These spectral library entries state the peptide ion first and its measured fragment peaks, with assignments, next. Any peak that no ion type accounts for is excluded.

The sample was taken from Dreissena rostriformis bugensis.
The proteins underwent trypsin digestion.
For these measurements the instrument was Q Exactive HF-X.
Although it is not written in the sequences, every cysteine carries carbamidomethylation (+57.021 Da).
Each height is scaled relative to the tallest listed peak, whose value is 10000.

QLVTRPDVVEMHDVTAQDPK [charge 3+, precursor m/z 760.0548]
- 101.071 385 "a1"
- 110.072 2267 "Imm-H"
- 129.102 2394 "y1-H2O"
- 130.086 410 "y1-NH3"
- 147.113 2247 "y1"
- 201.123 418 "internal-VT"
- 214.155 611 "a2"
- 226.155 1829 "y2-H2O"
- 242.150 432 "b2"
- 244.166 10000 "y2"
- 253.094 551 "internal-HD"
- 505.749 575 "y9++"
- 560.810 403 "b10-NH3++"
- 694.359 401 "b12-H2O++"
- 751.879 852 "b13-H2O++"
- 752.372 1282 "b13-NH3++"
- 758.411 495 "y7"
- 810.436 1107 "b7"
- 851.932 775 "b15-H2O++"
- 873.426 1005 "y8"
- 896.456 367 "b16++"
- 1008.580 362 "b9"
- 1009.992 1008 "y18-H2O++"
- 1018.002 1046 "b18++"
- 1120.592 397 "b10-NH3"
- 1137.630 978 "b10"
- 1268.663 1245 "b11"
Probability: 99%

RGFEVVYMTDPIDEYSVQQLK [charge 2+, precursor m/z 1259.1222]
- 101.071 750 "Imm-Q"
- 129.103 793 "y1-H2O"
- 260.197 1225 "y2"
- 326.171 818 "internal-DPI"
- 371.231 1296 "y3-NH3"
- 388.253 745 "y3"
- 499.289 1783 "y4-NH3"
- 516.314 1683 "y4"
- 589.311 843 "b5"
- 615.379 803 "y5"
- 688.373 2428 "b6"
- 702.416 1064 "y6"
- 851.438 2180 "b7"
- 982.478 1900 "b8"
- 994.526 1333 "y8"
- 1083.525 1140 "b9"
- 1198.548 10000 "b10"
- 1250.606 1118 "prec-NH3++"
- 1251.099 1903 "prec-NH3++ 13C"
- 1319.669 4652 "y11"
- 1408.706 1315 "b12"
Probability: 99%

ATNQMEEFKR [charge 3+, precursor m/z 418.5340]
- 101.071 1723 "Imm-Q"
- 102.055 2930 "Imm-E"
- 104.053 1468 "Imm-M"
- 120.081 5444 "Imm-F"
- 145.097 2331 "a2"
- 158.092 1046 "y1-NH3"
- 173.092 1681 "b2"
- 175.119 10000 "y1"
- 303.213 1379 "y2"
- 345.682 836 "y5-H2O++"
- 450.281 1686 "y3"
- 475.230 1468 "y7-H2O++"
- 475.728 1835 "y7-NH3++"
- 579.325 2267 "y4"
- 690.361 1312 "y5-H2O"
- 708.367 3300 "y5"
- 839.405 3232 "y6"
Probability: 99%

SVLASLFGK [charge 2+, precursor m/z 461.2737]
- 120.081 1324 "Imm-F"
- 129.102 1464 "y1-H2O"
- 130.086 370 "y1-NH3"
- 147.112 494 "y1"
- 157.134 846 "internal-LA-CO"
- 159.113 10000 "a2"
- 173.128 376 "internal-SL-CO"
- 185.129 547 "internal-LA"
- 186.123 515 "y2-H2O"
- 187.108 3101 "b2"
- 201.124 478 "internal-SL"
- 204.134 1471 "y2"
- 254.150 1151 "internal-LAS-H2O"
- 272.161 1240 "internal-LAS"
- 300.191 430 "b3"
- 351.203 2206 "y3"
- 551.318 1603 "y5"
- 622.355 2421 "y6"
- 735.444 2578 "y7"
Probability: 99%